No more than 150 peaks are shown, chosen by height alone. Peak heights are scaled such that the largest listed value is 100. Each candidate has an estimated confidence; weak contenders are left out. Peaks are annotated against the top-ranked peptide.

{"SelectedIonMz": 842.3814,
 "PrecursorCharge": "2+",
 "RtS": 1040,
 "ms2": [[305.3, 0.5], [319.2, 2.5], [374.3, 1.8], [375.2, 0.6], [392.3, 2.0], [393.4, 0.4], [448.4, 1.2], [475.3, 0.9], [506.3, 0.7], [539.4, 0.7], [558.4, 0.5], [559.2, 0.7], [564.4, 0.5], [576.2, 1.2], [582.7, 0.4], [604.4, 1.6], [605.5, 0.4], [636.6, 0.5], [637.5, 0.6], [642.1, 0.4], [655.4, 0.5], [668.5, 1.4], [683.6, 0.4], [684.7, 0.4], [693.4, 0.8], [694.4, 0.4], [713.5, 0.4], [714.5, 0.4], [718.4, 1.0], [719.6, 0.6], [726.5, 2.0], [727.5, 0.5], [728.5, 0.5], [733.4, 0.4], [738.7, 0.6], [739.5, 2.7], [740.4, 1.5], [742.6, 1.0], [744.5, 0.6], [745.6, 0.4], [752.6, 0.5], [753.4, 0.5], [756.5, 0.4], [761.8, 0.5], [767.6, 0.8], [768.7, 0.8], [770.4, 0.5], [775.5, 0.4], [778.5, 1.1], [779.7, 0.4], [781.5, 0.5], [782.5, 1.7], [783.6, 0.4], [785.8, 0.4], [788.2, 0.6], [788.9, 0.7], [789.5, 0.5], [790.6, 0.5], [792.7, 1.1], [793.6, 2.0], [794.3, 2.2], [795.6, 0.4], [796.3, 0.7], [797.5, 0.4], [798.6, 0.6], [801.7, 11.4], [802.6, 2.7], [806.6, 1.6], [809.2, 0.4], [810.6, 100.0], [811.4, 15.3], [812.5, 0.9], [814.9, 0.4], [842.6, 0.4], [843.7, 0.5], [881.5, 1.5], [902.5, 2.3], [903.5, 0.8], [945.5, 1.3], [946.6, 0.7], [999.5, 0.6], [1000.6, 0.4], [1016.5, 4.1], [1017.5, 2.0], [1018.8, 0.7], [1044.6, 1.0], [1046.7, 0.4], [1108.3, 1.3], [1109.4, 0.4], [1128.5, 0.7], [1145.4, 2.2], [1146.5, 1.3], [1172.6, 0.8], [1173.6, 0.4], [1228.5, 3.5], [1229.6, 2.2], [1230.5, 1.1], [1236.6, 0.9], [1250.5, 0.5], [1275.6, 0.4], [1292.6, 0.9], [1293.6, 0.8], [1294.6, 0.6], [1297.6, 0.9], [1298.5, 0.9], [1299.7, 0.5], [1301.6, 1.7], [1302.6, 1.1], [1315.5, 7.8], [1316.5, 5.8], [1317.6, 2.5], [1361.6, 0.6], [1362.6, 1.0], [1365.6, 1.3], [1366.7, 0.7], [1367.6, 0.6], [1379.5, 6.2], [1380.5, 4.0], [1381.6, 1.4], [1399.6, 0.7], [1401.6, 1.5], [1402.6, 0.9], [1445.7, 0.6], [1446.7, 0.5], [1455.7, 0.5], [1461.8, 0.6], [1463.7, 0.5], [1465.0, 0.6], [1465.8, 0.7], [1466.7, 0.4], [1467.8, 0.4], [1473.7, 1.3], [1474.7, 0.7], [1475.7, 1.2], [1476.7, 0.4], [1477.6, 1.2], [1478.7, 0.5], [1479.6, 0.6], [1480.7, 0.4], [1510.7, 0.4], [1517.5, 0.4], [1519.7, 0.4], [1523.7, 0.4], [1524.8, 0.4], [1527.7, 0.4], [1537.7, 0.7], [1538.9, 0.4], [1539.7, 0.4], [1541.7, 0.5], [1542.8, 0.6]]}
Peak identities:
ion	m/z
y3	319.2
y6	739.5
y7	902.5
y8	1016.5
y9	1145.4
y6 isotope	740.4
y7 isotope	903.5
y8 isotope	1017.5
y9 isotope	1146.5
Matches:
#1 [+304.2054]-SM[+15.9949]ENYYQESGR (90%)
Modifications: an iTRAQ 8-plex tag on the N-terminus and oxidation on M2
Molecular formula: C63[13C]7H106N19[15N]O26S
Mass error: -1.8 ppm
Matched intensity: 7%
Order not shown by the fragments: S1-M2, Y6-E8, S9-R11

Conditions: Material from Rattus rattus was analysed. Experimental condition: material: INS-1E insulinoma cells; strain: INS-1E. Protease used: trypsin. The mass spectrometer used was LTQ Orbitrap Velos, with CID as the fragmentation method. Fragment masses are of low resolution, good to about 0.5 m/z.